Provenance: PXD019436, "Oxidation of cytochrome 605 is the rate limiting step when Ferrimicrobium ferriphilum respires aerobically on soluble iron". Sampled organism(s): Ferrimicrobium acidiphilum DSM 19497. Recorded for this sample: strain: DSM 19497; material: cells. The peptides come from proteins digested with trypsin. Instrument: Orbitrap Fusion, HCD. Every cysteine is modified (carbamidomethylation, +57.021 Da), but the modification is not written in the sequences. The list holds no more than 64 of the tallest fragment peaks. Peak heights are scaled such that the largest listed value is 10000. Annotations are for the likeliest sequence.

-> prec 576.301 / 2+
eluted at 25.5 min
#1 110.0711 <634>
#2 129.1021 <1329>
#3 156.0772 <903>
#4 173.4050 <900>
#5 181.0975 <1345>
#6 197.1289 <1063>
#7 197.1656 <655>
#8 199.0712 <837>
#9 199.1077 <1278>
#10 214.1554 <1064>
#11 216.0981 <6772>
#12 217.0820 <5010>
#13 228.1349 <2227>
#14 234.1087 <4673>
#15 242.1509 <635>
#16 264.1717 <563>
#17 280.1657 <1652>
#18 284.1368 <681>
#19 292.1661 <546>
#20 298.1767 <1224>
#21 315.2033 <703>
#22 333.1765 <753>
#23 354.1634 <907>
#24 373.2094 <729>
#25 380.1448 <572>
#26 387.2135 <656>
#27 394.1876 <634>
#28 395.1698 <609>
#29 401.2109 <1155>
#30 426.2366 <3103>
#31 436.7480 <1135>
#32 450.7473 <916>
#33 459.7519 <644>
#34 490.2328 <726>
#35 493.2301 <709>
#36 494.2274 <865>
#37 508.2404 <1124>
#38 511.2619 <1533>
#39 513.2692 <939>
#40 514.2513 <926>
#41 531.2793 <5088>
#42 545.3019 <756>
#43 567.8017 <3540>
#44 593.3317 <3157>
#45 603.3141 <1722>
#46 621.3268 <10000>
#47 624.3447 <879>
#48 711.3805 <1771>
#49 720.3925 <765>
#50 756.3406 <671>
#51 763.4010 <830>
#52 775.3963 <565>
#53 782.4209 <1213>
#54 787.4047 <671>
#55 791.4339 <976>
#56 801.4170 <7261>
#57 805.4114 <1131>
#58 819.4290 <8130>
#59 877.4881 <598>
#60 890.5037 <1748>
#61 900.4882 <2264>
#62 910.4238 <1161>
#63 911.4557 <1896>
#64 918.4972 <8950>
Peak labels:
ion	m/z
y2 +QS	234.1087
y3 +V	333.1765
y5 +PT	531.2793
b2 +KY	292.1661
b4 +SE	508.2404
b5 +I	621.3268
b7 +PT	819.4290
b8 +V	918.4972
b8++	459.7519
y2-H2O	216.0981
y2-NH3	217.0820
y5-H2O	513.2692
y5-NH3	514.2513
b4-H2O	490.2328
b5-H2O	603.3141
b7-H2O	801.4170
b7-H2O++	401.2109
b8-H2O	900.4882
b8-H2O++	450.7473
a2	264.1717
a5	593.3317
a7	791.4339
a8	890.5037
int(PT-H2O)	181.0975
int(PT)	199.1077
int(VQ)	228.1349
int(PTV-H2O)	280.1657
int(PTV)	298.1767
int(YSE)	380.1448
int(PTVQ)	426.2366
int(YSEI)	493.2301
Sequence: KYSEIPTVQS
Match probability: 0.99
Formula: C51H82N12O18
Theoretical neutral mass: 1150.5870 Da
Backbone bonds with an ion: 5 of 9
Protein match: Putative ABC transporter-binding protein (FEAC_27220, A0A0D8FQH5)
Protein positions: 363-372
Protein's organism: Ferrimicrobium acidiphilum
Precursor neutral mass: 1150.587 Da